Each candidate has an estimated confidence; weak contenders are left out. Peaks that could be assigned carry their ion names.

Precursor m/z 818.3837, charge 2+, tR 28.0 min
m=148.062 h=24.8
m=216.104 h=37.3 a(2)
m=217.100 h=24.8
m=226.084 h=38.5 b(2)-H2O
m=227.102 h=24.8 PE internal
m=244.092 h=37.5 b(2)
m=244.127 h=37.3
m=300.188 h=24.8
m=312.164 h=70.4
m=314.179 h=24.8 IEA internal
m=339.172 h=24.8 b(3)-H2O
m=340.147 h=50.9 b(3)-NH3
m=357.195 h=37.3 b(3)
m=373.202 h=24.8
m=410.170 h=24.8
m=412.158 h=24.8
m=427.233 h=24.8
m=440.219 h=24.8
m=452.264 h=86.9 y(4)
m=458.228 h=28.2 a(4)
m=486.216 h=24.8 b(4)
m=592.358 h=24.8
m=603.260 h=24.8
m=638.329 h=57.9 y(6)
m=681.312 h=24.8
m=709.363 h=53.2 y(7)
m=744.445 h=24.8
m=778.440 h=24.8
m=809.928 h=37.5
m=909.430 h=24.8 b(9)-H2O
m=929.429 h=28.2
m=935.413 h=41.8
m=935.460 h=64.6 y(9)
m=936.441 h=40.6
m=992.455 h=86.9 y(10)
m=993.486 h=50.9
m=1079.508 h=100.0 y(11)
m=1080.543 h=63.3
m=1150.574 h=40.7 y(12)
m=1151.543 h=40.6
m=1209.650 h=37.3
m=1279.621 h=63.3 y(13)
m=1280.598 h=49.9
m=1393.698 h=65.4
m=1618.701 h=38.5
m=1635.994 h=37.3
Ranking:
1) QDIEASGPEAGEFSAK (0.99)
Mods: none | Formula: C69H106N18O28 | Share of listed intensity explained: 49% | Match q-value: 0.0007 | Observed mass: 1634.753 Da

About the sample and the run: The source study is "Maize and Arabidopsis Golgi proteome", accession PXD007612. The study's record names Arabidopsis thaliana and Zea mays. The proteins underwent trypsin digestion. Mass spectrometer used: TripleTOF 5600.